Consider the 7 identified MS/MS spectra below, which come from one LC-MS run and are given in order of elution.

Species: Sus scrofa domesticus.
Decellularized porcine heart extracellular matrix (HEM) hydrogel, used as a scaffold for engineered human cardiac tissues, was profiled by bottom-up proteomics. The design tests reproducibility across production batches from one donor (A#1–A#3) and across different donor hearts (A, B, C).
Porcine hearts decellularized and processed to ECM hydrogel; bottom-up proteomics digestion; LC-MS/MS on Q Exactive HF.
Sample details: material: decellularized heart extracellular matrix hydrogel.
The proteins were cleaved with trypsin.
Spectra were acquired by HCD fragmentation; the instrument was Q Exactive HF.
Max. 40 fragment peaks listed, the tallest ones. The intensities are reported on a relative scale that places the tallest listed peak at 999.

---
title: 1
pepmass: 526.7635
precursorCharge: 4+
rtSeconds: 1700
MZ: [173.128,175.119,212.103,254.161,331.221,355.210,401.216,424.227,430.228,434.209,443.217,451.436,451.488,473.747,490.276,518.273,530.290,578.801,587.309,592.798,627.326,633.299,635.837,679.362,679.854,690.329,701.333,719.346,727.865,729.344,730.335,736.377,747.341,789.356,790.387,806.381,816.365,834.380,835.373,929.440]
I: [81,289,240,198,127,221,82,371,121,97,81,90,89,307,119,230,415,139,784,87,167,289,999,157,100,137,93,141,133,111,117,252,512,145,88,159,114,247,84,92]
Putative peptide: RPTYDGGSPNLSYHVERR
Probability correct: 99%
Error: +0.1 ppm
Order not shown by the fragments: R1-P2, Y13-E16
What each peak is:
175.12,y1
212.10,int(PN)
254.16,b2
331.22,y2
355.21,b3
424.23,y10^3
430.23,y6^2
473.75,y7^2
490.28,a4
518.27,b4
530.29,y8^2
578.80,y9-17^2
587.31,y9^2
627.33,y10-17^2
633.30,b5
635.84,y10^2
679.36,y11^2
690.33,b6
719.35,a7
727.87,y13-17^2
729.34,b7-18
736.38,y13^2
747.34,b7
806.38,a8
816.37,b8-18
834.38,b8

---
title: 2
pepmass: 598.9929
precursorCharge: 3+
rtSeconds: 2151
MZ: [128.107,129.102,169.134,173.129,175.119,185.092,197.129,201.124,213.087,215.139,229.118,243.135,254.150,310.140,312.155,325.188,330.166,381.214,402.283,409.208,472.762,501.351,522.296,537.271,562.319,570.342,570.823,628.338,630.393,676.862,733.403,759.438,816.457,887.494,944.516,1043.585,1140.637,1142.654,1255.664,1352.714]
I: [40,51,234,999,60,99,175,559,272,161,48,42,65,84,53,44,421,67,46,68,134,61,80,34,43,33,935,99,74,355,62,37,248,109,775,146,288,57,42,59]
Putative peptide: TVEIPDPVGAGEEVKVR
Probability correct: 99%
Error: +2.5 ppm
Protein's organism: Sus scrofa
Order not shown by the fragments: T1-V2, K15-V16
What each peak is:
169.13,int(PV-28)
173.13,a2
175.12,y1
185.09,int(PD-28)
197.13,int(PV)
201.12,b2
213.09,int(PD)
215.14,int(EI-28)
229.12,int(VE)
243.14,int(EI)
254.15,int(PVG)
310.14,int(PDP)
312.16,b3-18
325.19,int(PVGA)
330.17,b3
402.28,y3
409.21,int(PDPV)
472.76,y9^2
501.35,y4
522.30,y10^2
537.27,int(PDPVGA)
570.82,y11^2
628.34,y12^2
630.39,y5
676.86,y13^2
733.40,y14^2
759.44,y6
816.46,y7
887.49,y8
944.52,y9
1043.59,y10
1140.64,y11
1255.66,y12
1352.71,y13

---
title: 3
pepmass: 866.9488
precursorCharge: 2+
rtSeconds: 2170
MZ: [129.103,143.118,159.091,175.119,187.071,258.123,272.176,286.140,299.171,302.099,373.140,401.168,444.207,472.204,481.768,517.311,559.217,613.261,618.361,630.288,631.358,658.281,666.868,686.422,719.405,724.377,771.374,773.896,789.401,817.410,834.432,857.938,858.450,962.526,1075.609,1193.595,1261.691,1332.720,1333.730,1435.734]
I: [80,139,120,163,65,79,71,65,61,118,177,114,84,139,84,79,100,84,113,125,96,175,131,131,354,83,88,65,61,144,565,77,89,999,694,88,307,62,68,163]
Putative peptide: VGEDAWIKDTTGTALR
Probability correct: 99%
Error: +2.2 ppm
Order not shown by the fragments: G2-E3, G12-L15
What each peak is:
129.10,a2
159.09,W immonium
175.12,y1
187.07,int(GE)
258.12,int(AW)
286.14,b3
302.10,int(GED)
401.17,b4
444.21,a5
472.20,b5
481.77,y9^2
517.31,y5
618.36,y6
630.29,a6
631.36,y11^2
658.28,b6
666.87,y12^2
719.41,y7
724.38,y13^2
771.37,b7
817.41,y15^2
834.43,y8
857.94,precursor-18^2
962.53,y9
1075.61,y10
1261.69,y11
1332.72,y12
1333.73,y12+i

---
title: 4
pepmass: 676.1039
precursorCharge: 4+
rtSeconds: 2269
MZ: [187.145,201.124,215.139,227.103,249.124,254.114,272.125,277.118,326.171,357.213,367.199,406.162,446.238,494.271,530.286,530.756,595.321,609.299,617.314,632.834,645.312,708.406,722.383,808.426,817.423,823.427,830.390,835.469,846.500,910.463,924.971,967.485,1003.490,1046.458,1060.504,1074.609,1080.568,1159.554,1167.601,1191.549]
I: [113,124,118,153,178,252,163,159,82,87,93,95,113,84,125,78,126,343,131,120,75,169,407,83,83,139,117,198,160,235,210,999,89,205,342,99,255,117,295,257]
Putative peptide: APEVTILEPLKDVHLSEGQDAHFR
Probability correct: 90%
Error: -0.2 ppm
Order not shown by the fragments: A1-E8, P9-H14, S16-E17, G18-Q19, A21-R24
What each peak is:
530.29,y4
645.31,y5
830.39,y7
835.47,b8-18
924.97,y16^2
1046.46,y9
1159.55,y10

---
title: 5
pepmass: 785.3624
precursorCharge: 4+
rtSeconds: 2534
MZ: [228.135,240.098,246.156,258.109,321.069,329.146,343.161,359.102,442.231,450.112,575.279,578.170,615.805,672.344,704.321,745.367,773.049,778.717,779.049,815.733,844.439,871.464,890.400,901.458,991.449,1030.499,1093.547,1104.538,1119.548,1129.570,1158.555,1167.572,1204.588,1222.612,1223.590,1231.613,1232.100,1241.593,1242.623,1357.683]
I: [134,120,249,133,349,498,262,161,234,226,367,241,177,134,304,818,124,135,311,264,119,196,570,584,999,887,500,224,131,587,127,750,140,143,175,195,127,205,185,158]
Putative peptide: C(cam)C(cam)EQVQPGYFRPFLDHLTWEAEEAR
Probability correct: 99%
Error: +2.6 ppm
Protein's organism: Sus scrofa
Order not shown by the fragments: V5-Q6, P7-D15, A21-E23, A24-R25
What each peak is:
228.14,int(QV)
240.10,int(EQ-18)
246.16,y2
258.11,int(EQ)
321.07,b2
450.11,b3
575.28,y5
578.17,b4
704.32,y6
778.72,y19^3
779.05,y19^3+i
890.40,y7
991.45,y8
1104.54,y9
1158.56,y19-18^2
1167.57,y19^2
1223.59,y10-18
1241.59,y10
Another precursor seems to contribute: VNDLVEGVPYYFR/2 at m/z 785.91, with b3 329.15, b4 442.23, y5 745.37, y6 844.44, y7 901.46, y8 1030.50, y9 1129.57, y11 1357.68

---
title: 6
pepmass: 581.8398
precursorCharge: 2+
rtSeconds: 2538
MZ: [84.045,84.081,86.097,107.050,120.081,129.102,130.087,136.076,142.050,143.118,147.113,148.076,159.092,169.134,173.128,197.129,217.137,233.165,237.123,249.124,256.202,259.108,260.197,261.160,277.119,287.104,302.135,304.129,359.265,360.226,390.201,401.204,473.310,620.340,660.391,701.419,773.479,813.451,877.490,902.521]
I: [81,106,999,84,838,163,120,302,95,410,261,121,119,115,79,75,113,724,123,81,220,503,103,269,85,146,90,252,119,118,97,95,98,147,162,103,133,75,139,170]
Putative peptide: LFEISDVVIK
Probability correct: 99%
Error: +0.4 ppm
Order not shown by the fragments: L1-F2, S5-V7
What each peak is:
84.05,E-18 immonium
84.08,K-17 immonium
86.10,L/I immonium
120.08,F immonium
129.10,y1-18
130.09,y1-17
147.11,y1
233.17,a2
249.12,int(FE-28)
259.11,int(FE-18)
260.20,y2
261.16,b2
277.12,int(FE)
302.14,int(SDV)
359.27,y3
390.20,b3
401.20,int(SDVV)
660.39,y6
773.48,y7
902.52,y8

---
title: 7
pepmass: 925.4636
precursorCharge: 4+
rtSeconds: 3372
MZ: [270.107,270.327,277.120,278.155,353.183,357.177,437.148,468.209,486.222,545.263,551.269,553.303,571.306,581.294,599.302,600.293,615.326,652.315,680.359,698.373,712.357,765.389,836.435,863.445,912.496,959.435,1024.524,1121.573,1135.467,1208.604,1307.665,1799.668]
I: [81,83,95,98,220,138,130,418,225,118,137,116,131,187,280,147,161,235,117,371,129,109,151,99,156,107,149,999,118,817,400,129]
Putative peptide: EIQDIVLTEAESVGSSAIFEC(cam)LVSPSTAITSWMK
Probability correct: 90%
Error: +3.9 ppm
Order not shown by the fragments: E1-D4, L7-T8, E9-L22, S26-T27, S31-W32, M33-K34
What each peak is:
277.12,int(FE)
278.16,y2
353.18,b3-18
357.18,int(IQD)
437.15,int(FEC(cam))
468.21,b4-18
486.22,b4
551.27,y4
581.29,b5-18
599.30,b5
652.32,y5
680.36,b6-18
698.37,b6
765.39,y6
836.44,y7
912.50,b8
1024.52,y9
1121.57,y10
1208.60,y11
1307.67,y12